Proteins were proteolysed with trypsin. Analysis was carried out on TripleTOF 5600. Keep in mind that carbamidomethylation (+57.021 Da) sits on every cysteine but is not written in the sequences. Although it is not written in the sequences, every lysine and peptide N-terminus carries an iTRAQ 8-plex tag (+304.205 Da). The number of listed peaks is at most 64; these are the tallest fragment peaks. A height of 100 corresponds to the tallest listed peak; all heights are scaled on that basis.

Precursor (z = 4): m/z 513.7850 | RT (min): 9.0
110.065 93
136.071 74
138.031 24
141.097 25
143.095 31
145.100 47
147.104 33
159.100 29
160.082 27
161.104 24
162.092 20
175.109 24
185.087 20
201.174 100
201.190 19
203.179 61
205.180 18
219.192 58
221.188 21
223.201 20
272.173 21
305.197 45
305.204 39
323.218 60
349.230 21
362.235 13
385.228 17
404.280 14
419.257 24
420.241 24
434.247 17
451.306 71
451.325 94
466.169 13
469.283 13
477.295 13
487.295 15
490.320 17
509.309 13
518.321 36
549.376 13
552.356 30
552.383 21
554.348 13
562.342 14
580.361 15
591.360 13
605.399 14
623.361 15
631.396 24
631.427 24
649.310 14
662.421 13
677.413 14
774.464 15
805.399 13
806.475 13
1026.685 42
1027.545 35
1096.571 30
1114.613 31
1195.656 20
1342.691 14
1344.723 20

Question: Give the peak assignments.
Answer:
m/z 451.325: y(1)+ +K
m/z 552.356: y(2)+ +T
m/z 420.241: y(5)++ +ESA
m/z 419.257: b(1)+ +N
m/z 518.321: b(2)+ +V
m/z 631.396: b(3)+ +I
m/z 1027.545: b(7)+
m/z 1342.691: b(10)+ +SVE
m/z 605.399: y(3)-H2O+
m/z 1096.571: b(8)-H2O+
m/z 1195.656: b(9)-H2O+
m/z 490.320: a(2)+

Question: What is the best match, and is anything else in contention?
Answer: NVIHGSDSVESATK
Estimated probability: 99%
Also possible: none in contention

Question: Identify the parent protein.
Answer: Nucleoside diphosphate kinase (Ahy_A09g045992, Q45W80), residues 113 to 126; it is shared, with other genes numbering 1.